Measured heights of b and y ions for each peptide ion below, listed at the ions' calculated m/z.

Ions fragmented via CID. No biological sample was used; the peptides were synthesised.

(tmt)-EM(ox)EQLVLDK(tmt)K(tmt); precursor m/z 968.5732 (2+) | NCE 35
733.534 | 100 "y2"
848.561 | 12 "y3"
961.645 | 12 "y4"
1060.713 | 6 "y5"
1088.586 | 6 "b7"
1203.613 | 62 "b8"
1301.856 | 6 "y7"

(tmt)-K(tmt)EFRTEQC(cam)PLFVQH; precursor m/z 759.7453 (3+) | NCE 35
284.135 | 1 "y2"
383.204 | 1 "y3"
530.272 | 2 "y4"
587.428 | 1 "b1"
625.369 | 7 "b6(2+)"
689.398 | 3 "b7(2+)"
707.848 | 22 "y11(2+)"
716.471 | 7 "b2"
740.409 | 3 "y6"
769.414 | 2 "b8(2+)"
781.383 | 6 "y12(2+)"
817.940 | 2 "b9(2+)"
874.482 | 24 "b10(2+)"
948.016 | 50 "b11(2+)"
997.550 | 57 "b12(2+)"
1061.580 | 100 "b13(2+)"

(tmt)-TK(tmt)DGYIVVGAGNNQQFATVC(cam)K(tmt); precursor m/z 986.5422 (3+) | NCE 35
331.218 | 2 "b1"
344.742 | 2 "b2(2+)"
376.276 | 22 "y1"
402.255 | 20 "b3(2+)"
430.766 | 5 "b4(2+)"
477.768 | 1 "y6(2+)"
512.297 | 9 "b5(2+)"
536.306 | 33 "y2"
541.797 | 2 "y7(2+)"
568.839 | 17 "b6(2+)"
605.826 | 4 "y8(2+)"
618.374 | 4 "b7(2+)"
635.375 | 12 "y3"
662.848 | 4 "y9(2+)"
667.908 | 3 "b8(2+)"
688.476 | 4 "b2"
696.419 | 19 "b9(2+)"
719.869 | 2 "y10(2+)"
731.937 | 4 "b10(2+)"
736.422 | 28 "y4"
748.380 | 5 "y11(2+)"
760.448 | 10 "b11(2+)"
783.898 | 8 "y12(2+)"
807.460 | 32 "y5"
817.469 | 18 "b12(2+)"
860.524 | 6 "b4"
861.943 | 13 "y14(2+)"
874.491 | 18 "b13(2+)"
911.478 | 16 "y15(2+)"
938.520 | 17 "b14(2+)"
954.528 | 100 "y6"
968.020 | 14 "y16(2+)"
1023.588 | 6 "b5"
1049.551 | 3 "y17(2+)"
1076.084 | 18 "b16(2+)"
1078.062 | 6 "y18(2+)"
1082.587 | 17 "y7"
1111.602 | 22 "b17(2+)"
1135.575 | 5 "y19(2+)"
1136.672 | 12 "b6"
1162.126 | 13 "b18(2+)"
1210.645 | 9 "y8"
1211.660 | 11 "b19(2+)"
1235.740 | 18 "b7"
1291.676 | 11 "b20(2+)"
1314.204 | 4 "y20(2+)"
1324.688 | 7 "y9"
1334.808 | 20 "b8"
1391.830 | 13 "b9"
1438.731 | 4 "y10"
1462.867 | 9 "b10"
1495.752 | 10 "y11"
1519.888 | 4 "b11"
1566.790 | 2 "y12"
1623.811 | 11 "y13"
1633.931 | 3 "b12"
1722.880 | 4 "y14"
1747.974 | 1 "b13"
1821.948 | 1 "y15"

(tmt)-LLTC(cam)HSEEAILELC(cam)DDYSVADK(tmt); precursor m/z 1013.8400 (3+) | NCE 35
331.208 | 1 "y4(2+)"
343.254 | 4 "b1"
376.276 | 27 "y1"
427.741 | 2 "b5(2+)"
456.338 | 3 "b2"
471.257 | 7 "b6(2+)"
491.303 | 17 "y2"
535.779 | 6 "b7(2+)"
557.386 | 4 "b3"
562.340 | 43 "y3"
571.282 | 2 "y8(2+)"
600.300 | 21 "b8(2+)"
635.819 | 100 "b9(2+)"
651.298 | 2 "y9(2+)"
661.408 | 27 "y4"
692.361 | 62 "b10(2+)"
707.840 | 3 "y10(2+)"
717.417 | 6 "b4"
748.440 | 85 "y5"
772.361 | 3 "y11(2+)"
813.424 | 96 "b12(2+)"
828.903 | 4 "y12(2+)"
854.476 | 16 "b5"
869.966 | 52 "b13(2+)"
885.445 | 5 "y13(2+)"
911.504 | 32 "y6"
920.964 | 4 "y14(2+)"
941.508 | 11 "b6"
949.981 | 20 "b14(2+)"
985.485 | 7 "y15(2+)"
1026.531 | 18 "y7"
1050.006 | 1 "y16(2+)"
1065.008 | 67 "b16(2+)"
1070.550 | 5 "b7"
1093.522 | 2 "y17(2+)"
1141.557 | 36 "y8"
1146.540 | 78 "b17(2+)"
1162.052 | 2 "y18(2+)"
1190.056 | 37 "b18(2+)"
1199.593 | 7 "b8"
1239.590 | 33 "b19(2+)"
1242.067 | 2 "y19(2+)"
1270.630 | 11 "b9"
1275.109 | 50 "b20(2+)"
1292.591 | 1 "y20(2+)"
1301.588 | 60 "y9"
1332.622 | 32 "b21(2+)"
1349.133 | 1 "y21(2+)"
1383.714 | 22 "b10"
1414.672 | 30 "y10"
1496.798 | 11 "b11"
1543.715 | 19 "y11"
1625.841 | 8 "b12"
1656.799 | 12 "y12"
1738.925 | 3 "b13"
1769.883 | 2 "y13"

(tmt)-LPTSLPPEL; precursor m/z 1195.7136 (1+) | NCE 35
343.254 | 5 "b1"
455.250 | 20 "y4"
541.355 | 4 "b3"
628.387 | 30 "b4"
741.471 | 100 "b5"
838.524 | 5 "b6"
853.467 | 19 "y8"
1064.619 | 15 "b8"

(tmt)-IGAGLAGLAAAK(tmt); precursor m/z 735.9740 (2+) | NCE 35
343.254 | 32 "b1"
376.276 | 41 "y1"
400.276 | 21 "b2"
447.313 | 47 "y2"
471.313 | 31 "b3"
472.311 | 4 "y8(2+)"
500.821 | 2 "y9(2+)"
518.350 | 51 "y3"
528.334 | 35 "b4"
589.387 | 65 "y4"
641.418 | 66 "b5"
702.471 | 22 "y5"
712.456 | 80 "b6"
759.493 | 90 "y6"
769.477 | 33 "b7"
830.530 | 79 "y7"
882.561 | 58 "b8"
943.614 | 18 "y8"
953.598 | 55 "b9"
1000.635 | 46 "y9"
1024.635 | 42 "b10"
1071.672 | 20 "y10"
1095.672 | 33 "b11"
1128.694 | 100 "y11"

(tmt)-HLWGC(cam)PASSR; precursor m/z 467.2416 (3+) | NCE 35
175.119 | 3 "y1"
259.140 | 23 "y5(2+)"
262.151 | 1 "y2"
333.700 | 28 "b3(2+)"
339.155 | 8 "y6(2+)"
349.183 | 7 "y3"
362.211 | 20 "b4(2+)"
367.229 | 11 "b1"
420.220 | 10 "y4"
442.226 | 77 "b5(2+)"
460.706 | 3 "y8(2+)"
480.313 | 20 "b2"
490.752 | 1 "b6(2+)"
517.273 | 100 "y5"
526.271 | 7 "b7(2+)"
569.787 | 1 "b8(2+)"
613.303 | 2 "b9(2+)"
666.393 | 8 "b3"
677.304 | 6 "y6"
723.414 | 10 "b4"
734.325 | 22 "y7"
883.445 | 9 "b5"

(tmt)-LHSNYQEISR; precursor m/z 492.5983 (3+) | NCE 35
175.119 | 7 "y1"
188.121 | 2 "y3(2+)"
240.660 | 17 "b2(2+)"
262.151 | 20 "y2"
284.176 | 17 "b3(2+)"
316.672 | 3 "y5(2+)"
341.198 | 84 "b4(2+)"
343.254 | 13 "b1"
375.235 | 48 "y3"
398.203 | 11 "y6(2+)"
422.729 | 69 "b5(2+)"
455.225 | 14 "y7(2+)"
480.313 | 100 "b2"
498.741 | 5 "y8(2+)"
504.278 | 68 "y4"
551.280 | 48 "b7(2+)"
567.345 | 17 "b3"
607.822 | 7 "b8(2+)"
632.336 | 55 "y5"
651.338 | 7 "b9(2+)"
681.388 | 16 "b4"
795.400 | 32 "y6"
844.451 | 7 "b5"
909.442 | 6 "y7"
996.474 | 2 "y8"

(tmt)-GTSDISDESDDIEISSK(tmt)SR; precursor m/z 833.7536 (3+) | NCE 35
262.151 | 2 "y2"
287.192 | 3 "b1"
353.724 | 3 "y4(2+)"
388.239 | 5 "b2"
397.240 | 5 "y5(2+)"
453.782 | 30 "y6(2+)"
475.271 | 5 "b3"
518.303 | 14 "y7(2+)"
574.845 | 100 "y8(2+)"
590.298 | 90 "b4"
619.409 | 6 "y3"
632.359 | 97 "y9(2+)"
689.872 | 8 "y10(2+)"
703.382 | 31 "b5"
706.441 | 10 "y4"
733.388 | 50 "y11(2+)"
790.414 | 27 "b6"
793.473 | 34 "y5"
797.910 | 95 "y12(2+)"
855.423 | 7 "y13(2+)"
898.939 | 18 "y14(2+)"
905.441 | 74 "b7"
906.557 | 54 "y6"
955.481 | 92 "y15(2+)"
1012.995 | 6 "y16(2+)"
1034.484 | 25 "b8"
1035.600 | 37 "y7"
1056.511 | 10 "y17(2+)"
1107.035 | 8 "y18(2+)"
1119.555 | 5 "b17(2+)"
1121.516 | 5 "b9"
1148.684 | 10 "y8"
1163.071 | 23 "b18(2+)"
1236.543 | 33 "b10"
1263.711 | 6 "y9"
1351.570 | 50 "b11"
1378.738 | 2 "y10"
1464.654 | 4 "b12"
1465.770 | 5 "y11"
1593.697 | 9 "b13"
1594.812 | 8 "y12"
1706.781 | 1 "b14"
1796.871 | 1 "y14"

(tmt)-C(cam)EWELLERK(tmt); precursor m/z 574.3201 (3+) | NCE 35
188.642 | 2 "y1(2+)"
266.692 | 22 "y2(2+)"
331.213 | 3 "y3(2+)"
376.276 | 29 "y1"
387.755 | 4 "y4(2+)"
390.201 | 9 "b1"
444.297 | 100 "y5(2+)"
508.819 | 3 "y6(2+)"
519.243 | 28 "b2"
532.377 | 6 "y2"
601.858 | 54 "y7(2+)"
661.419 | 2 "y3"
666.380 | 16 "y8(2+)"
673.342 | 16 "b8(2+)"
705.323 | 16 "b3"
774.503 | 22 "y4"
834.365 | 71 "b4"
887.588 | 1 "y5"
947.449 | 24 "b5"
1060.533 | 4 "b6"
1189.576 | 8 "b7"

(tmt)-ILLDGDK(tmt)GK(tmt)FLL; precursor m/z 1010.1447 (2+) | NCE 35
343.254 | 10 "b1"
456.338 | 15 "b2"
569.422 | 10 "b3"
582.399 | 56 "y6(2+)"
668.424 | 100 "y8(2+)"
684.449 | 75 "b4"
725.937 | 3 "y9(2+)"
741.471 | 2 "b5"
749.512 | 3 "y4"
782.479 | 4 "y10(2+)"
806.534 | 11 "y5"
814.521 | 37 "b9(2+)"
839.021 | 12 "y11(2+)"
856.498 | 56 "b6"
888.055 | 39 "b10(2+)"
944.597 | 48 "b11(2+)"
1163.792 | 67 "y6"
1213.756 | 7 "b7"
1270.777 | 3 "b8"
1278.819 | 3 "y7"
1335.840 | 73 "y8"
1450.867 | 15 "y9"
1563.951 | 10 "y10"
1677.035 | 12 "y11"

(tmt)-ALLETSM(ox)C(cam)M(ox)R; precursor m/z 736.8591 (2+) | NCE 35
301.207 | 27 "b1"
409.154 | 1 "y6(2+)"
414.291 | 49 "b2"
473.675 | 3 "y7(2+)"
482.185 | 9 "y3"
527.375 | 58 "b3"
629.220 | 8 "y4"
656.418 | 100 "b4"
716.252 | 23 "y5"
757.466 | 18 "b5"
817.300 | 42 "y6"
844.498 | 26 "b6"
946.343 | 29 "y7"
991.533 | 10 "b7"
1059.427 | 29 "y8"
1151.564 | 6 "b8"
1172.511 | 26 "y9"
1298.599 | 12 "b9"